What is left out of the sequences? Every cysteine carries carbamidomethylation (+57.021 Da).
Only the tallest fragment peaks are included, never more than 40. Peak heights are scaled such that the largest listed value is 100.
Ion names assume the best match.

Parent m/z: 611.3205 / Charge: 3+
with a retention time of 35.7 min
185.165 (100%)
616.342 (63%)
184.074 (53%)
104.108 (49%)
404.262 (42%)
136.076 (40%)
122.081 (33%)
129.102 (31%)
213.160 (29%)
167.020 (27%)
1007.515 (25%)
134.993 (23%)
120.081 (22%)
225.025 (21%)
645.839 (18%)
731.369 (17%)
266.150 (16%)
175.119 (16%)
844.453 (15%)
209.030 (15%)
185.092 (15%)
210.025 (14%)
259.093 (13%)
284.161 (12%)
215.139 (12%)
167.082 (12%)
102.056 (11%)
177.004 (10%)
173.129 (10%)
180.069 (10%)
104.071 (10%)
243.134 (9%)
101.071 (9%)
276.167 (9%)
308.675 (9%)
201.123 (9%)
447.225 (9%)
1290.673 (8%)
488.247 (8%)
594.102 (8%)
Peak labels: 404.262: y3 +TRK, 616.342: y5 +PD, 308.675: y5(2+), 731.369: y6 +D, 844.453: y7 +I, 1007.515: y8 +Y, 1290.673: y11 +PSV, 645.839: y11(2+), 213.160: b2 +VI, 129.102: y1-18, 185.165: a2, 167.082: int. PS-18, 185.092: int. PS, 215.139: int. IE-28, 243.134: int. IE, 259.093: int. EE, 266.150: int. PSV-18, 284.161: int. PSV, 447.225: int. PSVY, 102.056: imm E, 136.076: imm Y
Possible sequences:
  VIEEAPSVYIDPDTRK [high, 90%]
PTMs: none
Theoretical neutral mass: 1830.9363 Da
Mass error: +1.8 ppm
Precursor neutral mass: 1830.940 Da
Order not shown by the fragments: V1-I2, E3-A5, P6-V8, P12-D13, T14-K16

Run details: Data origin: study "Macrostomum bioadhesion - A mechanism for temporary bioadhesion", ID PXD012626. Biological source: Macrostomum lignano. Conditions of this sample: strain: DV1. Protein cleavage by trypsin. Instrument used: Q Exactive. Fragmentation used: HCD.